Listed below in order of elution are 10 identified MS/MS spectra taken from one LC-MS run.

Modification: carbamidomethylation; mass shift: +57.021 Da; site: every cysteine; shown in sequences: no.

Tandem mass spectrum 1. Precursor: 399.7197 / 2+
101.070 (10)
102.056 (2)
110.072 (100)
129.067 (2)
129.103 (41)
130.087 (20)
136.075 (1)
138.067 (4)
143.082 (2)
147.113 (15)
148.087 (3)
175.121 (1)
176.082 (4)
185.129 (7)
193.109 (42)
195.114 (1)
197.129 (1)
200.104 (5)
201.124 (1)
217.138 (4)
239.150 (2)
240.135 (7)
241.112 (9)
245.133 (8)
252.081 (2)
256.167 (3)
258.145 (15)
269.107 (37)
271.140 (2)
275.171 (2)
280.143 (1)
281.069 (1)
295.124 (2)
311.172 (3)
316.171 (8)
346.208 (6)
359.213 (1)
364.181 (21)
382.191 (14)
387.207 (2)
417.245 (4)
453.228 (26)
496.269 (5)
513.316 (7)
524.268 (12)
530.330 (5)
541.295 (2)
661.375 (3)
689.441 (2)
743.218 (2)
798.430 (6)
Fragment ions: y1 +K at 147.113; y2 +Q at 275.171; y3 +A at 346.208; y4 +A at 417.245; y5 +L at 530.330; y6 +M at 661.375; b2 +HM at 269.107; b3 +L at 382.191; b4 +A at 453.228; b5 +A at 524.268; y1-H2O at 129.103; y1-NH3 at 130.087; y2-NH3 at 258.145; b3-H2O at 364.181; a2 at 241.112; a5 at 496.269; precursor at 798.430; internal AA at 143.082; internal LA at 185.129; internal AQ at 200.104; internal ML-CO at 217.138; internal ML at 245.133; internal LAA at 256.167; internal AAQ at 271.140; internal MLA at 316.171; internal MLAA at 387.207; Imm-Q at 101.070; Imm-H at 110.072
Interpretation: HMLAAQK (0.99)
Theoretical neutral mass: 797.4218 Da | Observed mass: 797.425 Da

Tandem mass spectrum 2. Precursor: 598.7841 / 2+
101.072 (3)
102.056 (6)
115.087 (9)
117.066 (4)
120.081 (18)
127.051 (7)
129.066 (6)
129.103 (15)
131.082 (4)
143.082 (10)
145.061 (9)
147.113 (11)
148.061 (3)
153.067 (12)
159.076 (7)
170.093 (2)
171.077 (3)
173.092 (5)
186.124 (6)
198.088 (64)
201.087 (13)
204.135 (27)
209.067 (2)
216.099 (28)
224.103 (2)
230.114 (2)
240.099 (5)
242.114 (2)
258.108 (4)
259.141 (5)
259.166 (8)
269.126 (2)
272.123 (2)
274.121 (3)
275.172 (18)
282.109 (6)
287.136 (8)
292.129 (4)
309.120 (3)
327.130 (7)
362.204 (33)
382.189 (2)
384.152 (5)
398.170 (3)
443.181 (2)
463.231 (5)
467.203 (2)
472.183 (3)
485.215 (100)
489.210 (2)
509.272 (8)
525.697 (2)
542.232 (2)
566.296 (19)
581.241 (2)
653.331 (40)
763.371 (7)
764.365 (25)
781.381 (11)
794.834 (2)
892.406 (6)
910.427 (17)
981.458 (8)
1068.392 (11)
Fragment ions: y1 +K at 147.113; y2 +G at 204.135; y3 +A at 275.172; y4 +S at 362.204; y5 +F at 509.272; y6 +G at 566.296; y7 +S at 653.331; y8 +Q at 781.381; y9 +E at 910.427; y10 +A at 981.458; b2 +GS at 145.061; b3 +A at 216.099; b4 +A at 287.136; y1-H2O at 129.103; y2-H2O at 186.124; y8-H2O at 763.371; y8-NH3 at 764.365; y8-H2O 2+ at 382.189; b2-H2O at 127.051; b3-H2O at 198.088; b4-H2O at 269.126; b5-H2O at 398.170; a2 at 117.066; a4 at 259.141; internal AA-CO at 115.087; internal AG at 129.066; internal SA-CO at 131.082; internal AA at 143.082; internal SA at 159.076; internal AE-CO at 173.092; internal AE at 201.087; internal SAA at 230.114; internal EQ-H2O at 240.099; internal EQ at 258.108; internal AAE at 272.123; internal SGF-H2O at 274.121; internal SGF at 292.129; Imm-Q at 101.072; Imm-E at 102.056; Imm-F at 120.081
Interpretation: GSAAEQSGFSAGK (0.99)
Theoretical neutral mass: 1195.5469 Da | Observed mass: 1195.554 Da

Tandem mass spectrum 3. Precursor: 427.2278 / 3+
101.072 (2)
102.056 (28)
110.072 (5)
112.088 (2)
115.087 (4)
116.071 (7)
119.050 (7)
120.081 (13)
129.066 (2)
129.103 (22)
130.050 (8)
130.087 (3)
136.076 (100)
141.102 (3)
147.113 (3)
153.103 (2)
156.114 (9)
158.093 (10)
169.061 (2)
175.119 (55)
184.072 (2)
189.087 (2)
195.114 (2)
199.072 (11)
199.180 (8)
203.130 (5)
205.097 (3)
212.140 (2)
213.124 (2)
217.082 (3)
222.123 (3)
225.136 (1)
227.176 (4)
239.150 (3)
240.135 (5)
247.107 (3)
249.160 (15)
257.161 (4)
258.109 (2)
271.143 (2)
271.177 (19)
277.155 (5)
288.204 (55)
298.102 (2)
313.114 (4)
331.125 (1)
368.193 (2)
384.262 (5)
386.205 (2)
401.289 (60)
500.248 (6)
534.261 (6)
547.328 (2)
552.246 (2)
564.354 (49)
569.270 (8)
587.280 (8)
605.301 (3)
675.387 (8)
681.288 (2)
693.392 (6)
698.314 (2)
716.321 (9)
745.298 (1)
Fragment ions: y1 +R at 175.119; y2 +I at 288.204; y3 +I at 401.289; y4 +Y at 564.354; y5 +E at 693.392; b2 +KQ at 257.161; b3 +E at 386.205; b5 +GG at 500.248; b6 +S at 587.280; b7 +E at 716.321; y1-NH3 at 158.093; y2-NH3 at 271.177; y3-NH3 at 384.262; y4-NH3 at 547.328; y5-H2O at 675.387; b2-H2O at 239.150; b2-NH3 at 240.135; b3-H2O at 368.193; b6-H2O at 569.270; b7-H2O at 698.314; internal SE-CO at 189.087; internal SE-H2O at 199.072; internal II-CO at 199.180; internal SE at 217.082; internal II at 227.176; internal YI-CO at 249.160; internal QE at 258.109; internal YI at 277.155; internal EGGS at 331.125; Imm-Q at 101.072; Imm-E at 102.056; Imm-R-NH3 at 112.088; Imm-Y at 136.076
Interpretation: KQEGGSEYIIR (0.99)
Theoretical neutral mass: 1278.6568 Da | Observed mass: 1278.662 Da

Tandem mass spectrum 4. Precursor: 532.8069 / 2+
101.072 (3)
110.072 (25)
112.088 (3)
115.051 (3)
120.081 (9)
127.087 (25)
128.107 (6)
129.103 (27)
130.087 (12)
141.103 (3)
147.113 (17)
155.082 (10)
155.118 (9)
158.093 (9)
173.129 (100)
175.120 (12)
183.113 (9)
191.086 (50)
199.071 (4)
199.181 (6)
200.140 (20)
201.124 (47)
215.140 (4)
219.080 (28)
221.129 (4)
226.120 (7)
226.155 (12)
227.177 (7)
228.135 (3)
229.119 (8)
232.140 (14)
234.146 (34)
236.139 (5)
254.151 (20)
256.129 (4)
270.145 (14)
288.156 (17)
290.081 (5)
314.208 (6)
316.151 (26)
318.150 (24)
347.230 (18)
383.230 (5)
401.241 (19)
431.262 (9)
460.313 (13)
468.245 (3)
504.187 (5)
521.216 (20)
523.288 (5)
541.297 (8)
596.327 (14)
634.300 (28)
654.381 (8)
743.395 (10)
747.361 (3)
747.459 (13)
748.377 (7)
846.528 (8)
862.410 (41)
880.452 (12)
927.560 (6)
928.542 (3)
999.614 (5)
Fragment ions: y1 +K at 147.113; y2 +S at 234.146; y3 +L at 347.230; y4 +L at 460.313; y7 +SSI at 747.459; y8 +V at 846.528; b2 +M[+15.9949]A at 219.080; b3 +V at 318.150; y1-H2O at 129.103; y1-NH3 at 130.087; b2-CH4SO at 155.082; b3-CH4SO at 254.151; b6-CH4SO at 541.297; b7-CH4SO at 654.381; a2 at 191.086; internal SSI-H2O at 270.145; internal SSI at 288.156; internal SIL at 314.208; internal SSIL at 401.241
Interpretation: M[+15.9949]AVSSILLSK (0.99)
Theoretical neutral mass: 1063.5947 Da | Observed mass: 1063.599 Da
Probably mixed in: SLDIICEGR, charge 2, m/z 531.77; its peaks: y1 at 175.120; b2 at 201.124; y2 at 232.140; b3 at 316.151; y4 at 521.216; y5 at 634.300; y7 at 862.410

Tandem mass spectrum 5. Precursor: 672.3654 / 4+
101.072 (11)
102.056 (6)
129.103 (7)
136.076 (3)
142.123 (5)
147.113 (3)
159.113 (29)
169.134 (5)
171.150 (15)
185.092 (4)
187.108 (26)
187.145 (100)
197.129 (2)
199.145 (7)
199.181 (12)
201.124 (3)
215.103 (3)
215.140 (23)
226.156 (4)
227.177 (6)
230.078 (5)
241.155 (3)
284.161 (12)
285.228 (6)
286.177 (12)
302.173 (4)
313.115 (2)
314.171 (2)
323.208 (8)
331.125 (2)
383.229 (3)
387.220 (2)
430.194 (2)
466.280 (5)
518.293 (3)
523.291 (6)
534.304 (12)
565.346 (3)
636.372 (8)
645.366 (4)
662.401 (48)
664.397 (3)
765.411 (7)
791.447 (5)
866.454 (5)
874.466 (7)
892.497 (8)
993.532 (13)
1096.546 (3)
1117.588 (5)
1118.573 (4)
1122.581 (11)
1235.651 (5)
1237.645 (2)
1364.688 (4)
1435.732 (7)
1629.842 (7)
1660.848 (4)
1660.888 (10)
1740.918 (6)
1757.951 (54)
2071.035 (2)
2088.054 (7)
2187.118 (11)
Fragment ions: y1 +K at 147.113; y3 +YR at 466.280; y4 +V at 565.346; y5 +P at 662.401; y6 +E at 791.447; y7 +T at 892.497; y8 +T at 993.532; y9 +E at 1122.581; y10 +I at 1235.651; y11 +E at 1364.688; y12 +A at 1435.732; y14 +PK at 1660.888; y15 +P at 1757.951; y18 +DNT at 2088.054; y19 +V at 2187.118; b2 +TL at 215.140; b3 +S at 302.173; y1-H2O at 129.103; y5-NH3 at 645.366; y6-H2O 2+ at 387.220; y7-H2O at 874.466; y15-NH3 at 1740.918; y18-NH3 at 2071.035; b2-H2O at 197.129; b3-H2O at 284.161; b4-H2O at 383.229; a2 at 187.145; internal SV-CO at 159.113; internal VV-CO at 171.150; internal SV at 187.108; internal VV at 199.145; internal LS at 201.124; internal VD at 215.103; internal PK at 226.156; internal DN at 230.078; internal SVV at 286.177; internal DNT-H2O at 313.115; internal VVD at 314.171; internal PPK at 323.208; internal DNT at 331.125; internal VDNT at 430.194; internal PPKAE at 523.291; internal PPKAEI at 636.372; Imm-E at 102.056; Imm-Y at 136.076
Interpretation: TLSVVVDNTPPKAEIETTEPVYRK (0.99)
Theoretical neutral mass: 2685.4225 Da | Observed mass: 2685.432 Da

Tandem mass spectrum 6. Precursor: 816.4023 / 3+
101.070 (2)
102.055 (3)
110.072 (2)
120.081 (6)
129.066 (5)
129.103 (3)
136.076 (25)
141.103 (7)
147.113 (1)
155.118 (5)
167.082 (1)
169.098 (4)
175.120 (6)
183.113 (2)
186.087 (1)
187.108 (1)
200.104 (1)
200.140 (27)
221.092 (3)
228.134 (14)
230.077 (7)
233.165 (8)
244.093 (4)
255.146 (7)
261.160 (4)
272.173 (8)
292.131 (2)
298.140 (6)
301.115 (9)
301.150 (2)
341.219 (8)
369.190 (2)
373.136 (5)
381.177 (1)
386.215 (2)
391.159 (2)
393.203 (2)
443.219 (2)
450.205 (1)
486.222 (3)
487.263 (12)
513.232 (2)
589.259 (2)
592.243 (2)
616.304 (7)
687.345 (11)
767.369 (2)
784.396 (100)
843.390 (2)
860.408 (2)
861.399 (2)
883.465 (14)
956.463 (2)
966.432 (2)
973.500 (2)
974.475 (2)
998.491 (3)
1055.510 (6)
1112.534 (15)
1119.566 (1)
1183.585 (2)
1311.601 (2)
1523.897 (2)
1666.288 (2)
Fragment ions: y1 +R at 175.120; y2 +P at 272.173; y3 +N at 386.215; y4 +T at 487.263; y5 +E at 616.304; y6 +A at 687.345; y7 +P at 784.396; y8 +V at 883.465; y9 +D at 998.491; y10 +G at 1055.510; y11 +G at 1112.534; b2 +NI at 228.134; b3 +L at 341.219; b7 at 860.408; b8 +L at 973.500; y2-NH3 at 255.146; y3-NH3 at 369.190; y7-NH3 at 767.369; b7-NH3 at 843.390; a2 at 200.140; internal GA-CO at 101.070; internal GA at 129.066; internal PA-CO at 141.103; internal PA at 169.098; internal AGG at 186.087; internal GAA at 200.104; internal YG at 221.092; internal GGD at 230.077; internal LF-CO at 233.165; internal NE at 244.093; internal LF at 261.160; internal YGA at 292.131; internal PAE at 298.140; internal AGGD at 301.115; internal NEE at 373.136; internal FNE at 391.159; internal NEEL at 486.222; internal PAETN at 513.232; Imm-E at 102.055; Imm-F at 120.081; Imm-Y at 136.076
Interpretation: NILFNEELYGAAGGDVPAETNPR (0.99)
Theoretical neutral mass: 2446.1765 Da | Observed mass: 2446.185 Da

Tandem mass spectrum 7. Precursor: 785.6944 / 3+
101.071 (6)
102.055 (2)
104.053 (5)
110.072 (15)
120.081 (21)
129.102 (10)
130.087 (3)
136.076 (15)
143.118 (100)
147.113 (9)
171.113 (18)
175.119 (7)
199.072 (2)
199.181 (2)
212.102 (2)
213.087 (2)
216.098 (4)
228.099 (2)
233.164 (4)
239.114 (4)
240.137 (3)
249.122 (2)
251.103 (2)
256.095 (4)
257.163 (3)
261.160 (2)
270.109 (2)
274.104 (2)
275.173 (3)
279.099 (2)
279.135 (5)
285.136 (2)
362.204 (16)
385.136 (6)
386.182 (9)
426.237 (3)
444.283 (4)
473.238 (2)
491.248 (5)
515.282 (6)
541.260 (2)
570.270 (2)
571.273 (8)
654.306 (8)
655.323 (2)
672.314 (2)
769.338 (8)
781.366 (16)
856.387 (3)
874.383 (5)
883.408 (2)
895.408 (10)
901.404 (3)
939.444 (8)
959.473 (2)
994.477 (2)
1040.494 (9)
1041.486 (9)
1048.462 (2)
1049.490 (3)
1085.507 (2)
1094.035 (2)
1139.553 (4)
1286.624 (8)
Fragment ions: y1 +R at 175.119; y4 +TMY at 570.270; y6 +PN at 781.366; y7 +N at 895.408; y8 +V at 994.477; b8 at 874.383; Imm-Q at 101.071; Imm-M at 104.053; Imm-Y at 136.076
Interpretation: MPSLQDMALQMDVNPNTMYR (0.90)
Theoretical neutral mass: 2354.0527 Da | Observed mass: 2354.061 Da
Probably mixed in: GIDGTELFTHFVTGIDYESQK, charge 3, m/z 786.39; its peaks: y1 at 147.113; b2 at 171.113; y2 at 275.173; y3 at 362.204; y4 at 491.248; y5 at 654.306; y6 at 769.338; y8 at 939.444; y9 at 1040.494; y10 at 1139.553; y11 at 1286.624

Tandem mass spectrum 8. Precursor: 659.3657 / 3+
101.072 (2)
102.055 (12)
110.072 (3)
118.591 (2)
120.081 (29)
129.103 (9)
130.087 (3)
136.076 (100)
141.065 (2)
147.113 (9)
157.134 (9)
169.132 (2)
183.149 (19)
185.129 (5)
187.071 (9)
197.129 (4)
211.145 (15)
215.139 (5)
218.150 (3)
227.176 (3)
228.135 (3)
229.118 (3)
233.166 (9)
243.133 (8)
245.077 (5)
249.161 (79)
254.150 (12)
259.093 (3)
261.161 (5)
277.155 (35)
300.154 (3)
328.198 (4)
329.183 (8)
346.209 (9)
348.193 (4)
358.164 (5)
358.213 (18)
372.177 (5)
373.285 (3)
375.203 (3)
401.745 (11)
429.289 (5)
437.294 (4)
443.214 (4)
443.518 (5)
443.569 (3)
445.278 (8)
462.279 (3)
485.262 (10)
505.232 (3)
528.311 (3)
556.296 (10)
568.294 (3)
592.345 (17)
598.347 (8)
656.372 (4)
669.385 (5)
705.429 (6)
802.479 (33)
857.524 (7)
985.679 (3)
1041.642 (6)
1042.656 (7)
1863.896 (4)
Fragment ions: y1 +K at 147.113; y2 +A at 218.150; y3 +Q at 346.209; y4 +V at 445.278; y5 +F at 592.345; y6 +L at 705.429; y7 +P at 802.479; y7 2+ at 401.745; y1-H2O at 129.103; y1-NH3 at 130.087; y3-H2O at 328.198; y3-NH3 at 329.183; y12-H2O 2+ at 656.372; b2-H2O at 141.065; b3-H2O at 254.150; internal EIG at 300.154; internal LDE at 358.164; internal PLF at 358.213; internal FVQ at 375.203; internal FLDE at 505.232; Imm-Q at 101.072; Imm-E at 102.055; Imm-F at 120.081
Interpretation: GTIFLDEIGEVPLFVQAK (0.90)
Theoretical neutral mass: 1975.0666 Da | Observed mass: 1975.075 Da

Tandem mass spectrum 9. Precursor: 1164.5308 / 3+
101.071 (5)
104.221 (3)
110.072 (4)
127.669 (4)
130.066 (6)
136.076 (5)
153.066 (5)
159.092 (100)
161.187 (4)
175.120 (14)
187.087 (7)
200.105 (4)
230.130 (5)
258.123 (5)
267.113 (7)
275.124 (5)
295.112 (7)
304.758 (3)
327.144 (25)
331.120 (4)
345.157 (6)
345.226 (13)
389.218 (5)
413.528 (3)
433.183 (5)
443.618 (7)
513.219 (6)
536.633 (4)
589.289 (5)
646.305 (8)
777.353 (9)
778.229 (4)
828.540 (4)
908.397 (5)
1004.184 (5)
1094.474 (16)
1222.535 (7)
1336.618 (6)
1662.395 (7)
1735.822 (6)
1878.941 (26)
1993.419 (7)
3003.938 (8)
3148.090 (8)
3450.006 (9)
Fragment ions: y1 +R at 175.120; y3 +AV at 345.226; y5 +ED at 589.289; y6 +G at 646.305; y7 +M at 777.353; y8 +M at 908.397; y9 +W at 1094.474; y10 +Q at 1222.535; b3 +GTW at 345.157; b3-H2O at 327.144; internal AQ at 200.105; internal WA-CO at 230.130; internal WA at 258.123; Imm-Q at 101.071; Imm-H at 110.072; Imm-W at 159.092
Interpretation: GTWAQDGGTLMNQCTHGIDLLQWMMGEDAVR (0.90)
Theoretical neutral mass: 3490.5527 Da | Observed mass: 3490.571 Da

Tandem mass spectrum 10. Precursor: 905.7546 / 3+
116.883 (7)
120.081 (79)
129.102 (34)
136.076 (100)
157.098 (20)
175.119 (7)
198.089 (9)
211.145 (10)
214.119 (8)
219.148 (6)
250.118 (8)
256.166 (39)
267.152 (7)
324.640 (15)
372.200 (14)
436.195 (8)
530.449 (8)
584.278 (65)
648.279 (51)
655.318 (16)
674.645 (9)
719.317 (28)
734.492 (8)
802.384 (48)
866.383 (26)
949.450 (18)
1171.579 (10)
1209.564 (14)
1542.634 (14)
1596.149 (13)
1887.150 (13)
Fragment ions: y1 +R at 175.119; y3 +M[+15.9949]N at 436.195; y5 +PD at 648.279; y5 2+ at 324.640; y6 +A at 719.317; y7 +F at 866.383; b2 +GV at 157.098; b3 +V at 256.166; y3-CH4SO at 372.200; y5-CH4SO at 584.278; y6-CH4SO at 655.318; y7-CH4SO at 802.384; y8-CH4SO at 949.450; a2 at 129.102; internal VN at 214.119; Imm-F at 120.081; Imm-Y at 136.076
Interpretation: GVVFSDDGSIVSYVNYFFAPDM[+15.9949]NR (0.90)
Theoretical neutral mass: 2714.2323 Da | Observed mass: 2714.242 Da

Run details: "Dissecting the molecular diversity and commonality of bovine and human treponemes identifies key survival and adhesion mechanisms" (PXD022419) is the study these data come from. Cell pellets lysed in SDS/DTT with heating and sonication, FASP digestion with trypsin, desalted; nanoLC on a 50 cm C18 column with a 90 min gradient; Q Exactive data-dependent top-10 HCD. Protease for the digest: trypsin. For these measurements the instrument was Q Exactive.